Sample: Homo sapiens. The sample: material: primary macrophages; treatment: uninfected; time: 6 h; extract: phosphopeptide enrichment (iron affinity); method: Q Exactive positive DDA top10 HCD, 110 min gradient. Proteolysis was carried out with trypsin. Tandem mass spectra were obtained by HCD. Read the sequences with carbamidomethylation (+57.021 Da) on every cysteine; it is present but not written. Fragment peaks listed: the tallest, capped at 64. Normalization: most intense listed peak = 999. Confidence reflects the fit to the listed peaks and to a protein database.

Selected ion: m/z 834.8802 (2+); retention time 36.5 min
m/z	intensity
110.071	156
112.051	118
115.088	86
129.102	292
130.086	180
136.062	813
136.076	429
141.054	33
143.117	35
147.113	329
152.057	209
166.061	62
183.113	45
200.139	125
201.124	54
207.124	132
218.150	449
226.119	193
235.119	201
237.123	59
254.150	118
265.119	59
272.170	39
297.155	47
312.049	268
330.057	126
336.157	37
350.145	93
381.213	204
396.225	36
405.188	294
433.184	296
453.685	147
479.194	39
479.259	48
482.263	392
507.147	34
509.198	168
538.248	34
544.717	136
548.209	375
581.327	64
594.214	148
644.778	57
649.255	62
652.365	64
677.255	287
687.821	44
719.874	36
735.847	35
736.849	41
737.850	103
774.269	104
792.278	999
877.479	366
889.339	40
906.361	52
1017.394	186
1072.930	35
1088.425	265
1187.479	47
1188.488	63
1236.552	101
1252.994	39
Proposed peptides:
1. [Gln->pyro-Glu]-QSPHDEDPQAVTYAK, 0.99
Mods: cyclisation to pyroglutamate on the N-terminus
Chemical formula: C72H105N19O27
Calculated mass: 1667.7427 Da
Cleavages seen: 12 of 14
Protein match: Leukocyte immunoglobulin-like receptor subfamily B member 4 (LILRB4, Q8NHJ6)
Position in protein: 348-362
Protein's organism: Homo sapiens
Measured neutral mass: 1667.746 Da
Order taken from the database: Q1-S2, P3-H4
Annotation: imm H at 110.071; y1-H2O at 129.102; y1-NH3 at 130.086; imm Y at 136.076; y1 at 147.113; y2-H2O at 200.139; y2-NH3 at 201.124; internal PH-CO at 207.124; y2 at 218.150; internal PQ at 226.119; internal PH at 235.119; internal TY-CO at 237.123; internal TY at 265.119; internal PQA at 297.155; internal TYA at 336.157; internal PHD at 350.145; y3 at 381.213; internal PQAV at 396.225; a4 at 405.188; b4 at 433.184; y4 at 482.263; b9(2+) at 509.198; b10(2+) at 544.717; b5 at 548.209; y5 at 581.327; internal PHDED at 594.214; b12(2+) at 644.778; a6 at 649.255; y6 at 652.365; b6 at 677.255; y13(2+) at 735.847; b7-H2O at 774.269; b7 at 792.278; y8 at 877.479; b8 at 889.339; b9 at 1017.394; b10 at 1088.425; b11 at 1187.479; b11 M+1 at 1188.488